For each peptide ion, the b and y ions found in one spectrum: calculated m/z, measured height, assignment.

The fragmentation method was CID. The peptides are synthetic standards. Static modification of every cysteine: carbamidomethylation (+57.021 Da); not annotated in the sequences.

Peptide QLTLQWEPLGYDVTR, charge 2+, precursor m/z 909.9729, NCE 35
- 276.1666 2% <y2>
- 343.1976 2% <b3>
- 375.2350 5% <y3>
- 456.2816 5% <b4>
- 490.2620 7% <y4>
- 653.3253 5% <y5>
- 682.3357 5% <y11 2+>
- 710.3468 14% <y6>
- 738.8777 17% <y12 2+>
- 770.4196 2% <b6>
- 789.4016 14% <y13 2+>
- 899.4622 2% <b7>
- 920.4836 100% <y8>
- 1049.5262 52% <y9>
- 1235.6055 71% <y10>
- 1363.6641 31% <y11>
- 1444.7107 5% <b12>
- 1476.7482 2% <y12>
- 1543.7792 10% <b13>
- 1644.8268 7% <b14>

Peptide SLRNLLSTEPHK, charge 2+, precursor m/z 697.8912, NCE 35
- 284.1717 4% <y2>
- 357.2245 3% <b3>
- 381.2245 32% <y3>
- 471.2674 2% <b4>
- 510.2671 3% <y4>
- 556.3090 3% <b10 2+>
- 584.3515 7% <b5>
- 597.8331 2% <y10 2+>
- 611.3148 8% <y5>
- 624.8384 28% <b11 2+>
- 654.3751 3% <y11 2+>
- 784.4676 5% <b7>
- 811.4308 3% <y7>
- 885.5153 8% <b8>
- 924.5149 2% <y8>
- 1014.5579 100% <b9>
- 1038.5579 3% <y9>
- 1111.6106 5% <b10>
- 1248.6696 8% <b11>

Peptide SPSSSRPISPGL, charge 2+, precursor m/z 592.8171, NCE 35
- 185.0921 5% <b2>
- 189.1234 2% <y2>
- 272.1241 2% <b3>
- 286.1761 71% <y3>
- 359.1561 2% <b4>
- 373.2082 28% <y4>
- 406.7167 1% <b8 2+>
- 446.1881 2% <b5>
- 450.2327 2% <b9 2+>
- 498.7591 11% <b10 2+>
- 500.7747 7% <y10 2+>
- 527.2698 19% <b11 2+>
- 549.3011 15% <y11 2+>
- 583.3450 24% <y6>
- 602.2892 19% <b6>
- 739.4461 9% <y7>
- 812.4261 36% <b8>
- 826.4781 13% <y8>
- 899.4581 100% <b9>
- 913.5101 11% <y9>
- 1000.5422 15% <y10>

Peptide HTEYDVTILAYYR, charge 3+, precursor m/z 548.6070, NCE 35
- 175.1190 1% <y1>
- 338.1823 8% <y2>
- 343.1870 8% <y5 2+>
- 399.7291 7% <y6 2+>
- 423.6851 6% <b7 2+>
- 450.2529 4% <y7 2+>
- 480.2271 31% <b8 2+>
- 501.2456 36% <y3>
- 531.2198 5% <b4>
- 536.7691 87% <b9 2+>
- 572.2827 100% <y4>
- 646.2467 2% <b5>
- 653.8193 8% <b11 2+>
- 685.3668 42% <y5>
- 735.3510 4% <b12 2+>
- 745.3151 5% <b6>
- 798.4509 4% <y6>
- 846.3629 9% <b7>
- 899.4985 2% <y7>
- 959.4469 14% <b8>

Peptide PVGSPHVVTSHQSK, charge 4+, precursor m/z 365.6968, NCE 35
- 147.1128 4% <y1>
- 181.6053 1% <y3 2+>
- 197.1284 21% <b2>
- 229.7855 3% <y6 3+>
- 234.1448 7% <y2>
- 250.1348 13% <y4 2+>
- 254.1499 3% <b3>
- 262.8083 4% <y7 3+>
- 288.1505 90% <b6 2+>
- 293.6508 12% <y5 2+>
- 295.8311 1% <y8 3+>
- 337.6847 40% <b7 2+>
- 341.1819 7% <b4>
- 341.5174 15% <y9 3+>
- 344.1747 41% <y6 2+>
- 373.8683 49% <y10 3+>
- 387.2189 15% <b8 2+>
- 393.7089 29% <y7 2+>
- 402.8790 1% <y11 3+>
- 409.5474 35% <b12 3+>
- 421.8862 100% <y12 3+>
- 438.2347 16% <b5>
- 438.5581 25% <b13 3+>
- 443.2431 60% <y8 2+>
- 454.9090 60% <y13 3+>
- 499.2623 32% <y4>
- 511.7725 15% <y9 2+>
- 549.7881 7% <b11 2+>
- 560.2989 34% <y10 2+>
- 575.2936 7% <b6>
- 586.2944 7% <y5>
- 603.8149 10% <y11 2+>
- 632.3256 31% <y12 2+>
- 687.3420 18% <y6>
- 786.4105 1% <y7>
- 885.4789 3% <y8>

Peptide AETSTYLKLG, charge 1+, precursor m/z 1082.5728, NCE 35
- 317.2183 2% <y3>
- 430.3024 5% <y4>
- 593.3657 2% <y5>
- 653.2777 4% <b6>
- 694.4134 4% <y6>
- 766.3618 12% <b7>
- 781.4454 1% <y7>
- 882.4931 6% <y8>
- 894.4567 8% <b8>
- 1007.5408 100% <b9>
- 1011.5357 2% <y9>

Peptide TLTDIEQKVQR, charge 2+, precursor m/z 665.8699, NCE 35
- 215.1390 7% <b2>
- 303.1775 10% <y2>
- 316.1867 3% <b3>
- 402.2459 21% <y3>
- 431.2137 10% <b4>
- 450.7667 15% <y7 2+>
- 508.2802 14% <y8 2+>
- 530.3409 17% <y4>
- 544.2977 6% <b5>
- 558.8040 100% <y9 2+>
- 615.3461 12% <y10 2+>
- 658.3995 33% <y5>
- 673.3403 2% <b6>
- 787.4421 53% <y6>
- 801.3989 4% <b7>
- 900.5261 25% <y7>
- 929.4938 3% <b8>
- 1015.5531 18% <y8>
- 1028.5623 9% <b9>
- 1116.6007 31% <y9>
- 1156.6208 7% <b10>

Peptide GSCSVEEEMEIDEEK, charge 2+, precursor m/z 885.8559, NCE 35
- 276.1554 1% <y2>
- 405.1980 3% <y3>
- 491.1919 3% <b5>
- 520.2249 17% <y4>
- 620.2344 2% <b6>
- 633.3090 11% <y5>
- 640.7635 2% <y10 2+>
- 749.2770 4% <b7>
- 762.3516 11% <y6>
- 813.8291 8% <y13 2+>
- 857.3452 100% <y14 2+>
- 878.3196 2% <b8>
- 893.3921 8% <y7>
- 1009.3601 6% <b9>
- 1022.4347 12% <y8>
- 1138.4027 10% <b10>
- 1151.4773 14% <y9>
- 1251.4868 13% <b11>
- 1280.5199 29% <y10>
- 1366.5137 4% <b12>
- 1379.5883 4% <y11>
- 1466.6202 3% <y12>
- 1495.5563 2% <b13>
- 1624.5989 2% <b14>

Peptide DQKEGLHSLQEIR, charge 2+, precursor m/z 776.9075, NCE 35
- 244.0928 3% <b2>
- 288.2030 15% <y2>
- 336.1716 1% <b6 2+>
- 372.1878 4% <b3>
- 373.2138 1% <y6 2+>
- 417.2456 5% <y3>
- 441.7432 2% <y7 2+>
- 448.2170 1% <b8 2+>
- 501.2303 15% <b4>
- 526.7960 4% <y9 2+>
- 545.3042 13% <y4>
- 558.2518 3% <b5>
- 591.3173 4% <y10 2+>
- 633.3097 2% <b11 2+>
- 655.3647 31% <y11 2+>
- 658.3882 10% <y5>
- 671.3359 14% <b6>
- 689.8517 2% <b12 2+>
- 719.3940 100% <y12 2+>
- 745.4203 46% <y6>
- 808.3948 14% <b7>
- 882.4792 46% <y7>
- 895.4268 7% <b8>
- 995.5632 8% <y8>
- 1008.5109 7% <b9>
- 1052.5847 41% <y9>
- 1136.5695 5% <b10>
- 1181.6273 27% <y10>
- 1265.6121 14% <b11>
- 1309.7223 5% <y11>
- 1378.6962 7% <b12>

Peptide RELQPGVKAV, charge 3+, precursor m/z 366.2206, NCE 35
- 264.1505 75% <b4 2+>
- 286.1510 100% <b2>
- 312.6768 2% <b5 2+>
- 317.2183 3% <y3>
- 341.1876 8% <b6 2+>
- 349.7134 2% <y7 2+>
- 390.7218 2% <b7 2+>
- 399.2350 19% <b3>
- 416.2867 22% <y4>
- 473.3082 10% <y5>
- 490.2878 4% <b9 2+>
- 527.2936 49% <b4>
- 570.3610 74% <y6>

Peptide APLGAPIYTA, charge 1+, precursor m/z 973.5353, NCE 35
- 339.2027 10% <b4>
- 354.1660 7% <y3>
- 410.2398 16% <b5>
- 507.2926 4% <b6>
- 564.3028 100% <y5>
- 620.3766 40% <b7>
- 635.3399 9% <y6>
- 692.3614 8% <y7>
- 783.4399 67% <b8>
- 805.4454 6% <y8>
- 884.4876 38% <b9>
- 902.4982 8% <y9>

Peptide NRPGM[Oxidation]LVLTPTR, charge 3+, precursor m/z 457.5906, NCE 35
- 187.1133 3% <y3 2+>
- 213.1164 2% <b4 2+>
- 237.6372 3% <y4 2+>
- 271.1513 4% <b2>
- 286.6341 18% <b5 2+>
- 294.1792 7% <y5 2+>
- 343.7134 22% <y6 2+>
- 373.2194 20% <y3>
- 392.7104 100% <b7 2+>
- 400.2554 3% <y7 2+>
- 425.2256 2% <b4>
- 449.2524 49% <b8 2+>
- 474.2671 35% <y4>
- 499.7762 17% <b9 2+>
- 550.8102 5% <y10 2+>
- 572.2609 6% <b5>
- 587.3511 82% <y5>
- 628.8608 39% <y11 2+>
- 685.3450 15% <b6>
- 686.4196 10% <y6>
- 784.4134 10% <b7>
- 897.4975 1% <b8>

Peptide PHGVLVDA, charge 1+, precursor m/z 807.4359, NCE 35
- 235.1190 6% <b2>
- 292.1404 3% <b3>
- 304.1503 4% <y3>
- 391.2088 11% <b4>
- 417.2344 3% <y4>
- 504.2929 39% <b5>
- 516.3028 5% <y5>
- 573.3243 6% <y6>
- 603.3613 100% <b6>
- 710.3832 8% <y7>
- 718.3882 60% <b7>

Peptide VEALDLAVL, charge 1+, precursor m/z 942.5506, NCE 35
- 300.1554 1% <b3>
- 413.2395 2% <b4>
- 528.2664 5% <b5>
- 641.3505 9% <b6>
- 712.3876 57% <b7>
- 811.4560 100% <b8>